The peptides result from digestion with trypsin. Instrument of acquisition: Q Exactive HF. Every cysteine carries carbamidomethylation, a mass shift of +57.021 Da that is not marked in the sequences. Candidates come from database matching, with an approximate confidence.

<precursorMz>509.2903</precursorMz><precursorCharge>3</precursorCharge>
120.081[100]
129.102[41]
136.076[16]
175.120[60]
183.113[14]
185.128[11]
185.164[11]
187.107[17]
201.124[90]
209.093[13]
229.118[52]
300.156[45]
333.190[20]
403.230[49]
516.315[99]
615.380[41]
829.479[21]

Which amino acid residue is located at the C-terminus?
Arginine, R.

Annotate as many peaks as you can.
y1 at 175.120, y3 at 403.230, y4 at 516.315, y5 at 615.380, y7 at 829.479, b2 at 229.118, b3 at 300.156, a2 at 201.124, internal LA at 185.128

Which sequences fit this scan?
1) DLALQGVDVVLVER	confident, 99%